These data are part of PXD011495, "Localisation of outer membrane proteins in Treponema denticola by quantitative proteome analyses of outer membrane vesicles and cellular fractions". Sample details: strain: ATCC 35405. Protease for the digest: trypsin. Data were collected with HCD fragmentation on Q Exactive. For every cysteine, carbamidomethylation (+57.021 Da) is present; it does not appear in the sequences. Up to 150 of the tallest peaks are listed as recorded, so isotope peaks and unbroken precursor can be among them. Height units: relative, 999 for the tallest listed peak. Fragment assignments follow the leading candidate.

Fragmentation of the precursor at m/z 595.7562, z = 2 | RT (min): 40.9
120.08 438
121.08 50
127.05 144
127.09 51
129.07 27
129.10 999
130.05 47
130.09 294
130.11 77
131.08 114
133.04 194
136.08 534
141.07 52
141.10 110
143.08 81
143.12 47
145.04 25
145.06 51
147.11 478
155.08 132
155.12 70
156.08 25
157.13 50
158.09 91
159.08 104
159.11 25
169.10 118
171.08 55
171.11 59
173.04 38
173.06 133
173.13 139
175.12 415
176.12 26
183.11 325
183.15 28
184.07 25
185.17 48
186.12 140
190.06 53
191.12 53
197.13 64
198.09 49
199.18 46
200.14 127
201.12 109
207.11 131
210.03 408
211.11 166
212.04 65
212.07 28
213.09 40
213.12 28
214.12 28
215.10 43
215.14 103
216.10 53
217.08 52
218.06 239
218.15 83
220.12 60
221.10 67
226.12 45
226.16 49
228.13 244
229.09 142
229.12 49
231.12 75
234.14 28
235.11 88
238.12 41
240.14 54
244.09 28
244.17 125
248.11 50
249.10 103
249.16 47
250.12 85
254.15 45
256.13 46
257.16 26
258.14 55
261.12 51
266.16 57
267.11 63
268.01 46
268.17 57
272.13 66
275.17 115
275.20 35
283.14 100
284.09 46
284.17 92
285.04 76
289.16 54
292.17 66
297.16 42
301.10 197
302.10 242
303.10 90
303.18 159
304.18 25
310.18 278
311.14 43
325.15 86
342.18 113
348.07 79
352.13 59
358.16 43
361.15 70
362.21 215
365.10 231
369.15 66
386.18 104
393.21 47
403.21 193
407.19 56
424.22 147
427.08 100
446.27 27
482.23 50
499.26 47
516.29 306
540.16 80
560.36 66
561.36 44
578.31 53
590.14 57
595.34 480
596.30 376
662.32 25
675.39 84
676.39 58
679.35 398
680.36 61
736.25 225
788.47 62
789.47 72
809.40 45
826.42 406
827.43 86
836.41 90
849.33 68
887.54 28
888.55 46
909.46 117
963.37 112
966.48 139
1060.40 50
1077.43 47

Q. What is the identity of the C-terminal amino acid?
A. R (arginine).

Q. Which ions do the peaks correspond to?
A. 175.12 = y1, 289.16 = y2, 403.21 = y3, 516.29 = y4, 679.35 = y5, 826.42 = y6, 218.06 = b2, 365.10 = b3, 158.09 = y1-17, 272.13 = y2-17, 386.18 = y3-17, 499.26 = y4-17, 662.32 = y5-17, 809.40 = y6-17, 909.46 = y7-64, 966.48 = y8-64, 301.10 = b3-64, 133.04 = a1, 190.06 = a2, 342.18 = int INN, 120.08 = imm(F), 136.08 = imm(Y), 121.08 = imm(F)+i, 176.12 = y1+i, 680.36 = y5+i, 827.43 = y6+i

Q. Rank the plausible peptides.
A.
- CGM(+15.99)FYINNR (0.99)

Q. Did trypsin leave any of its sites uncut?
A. No site was missed.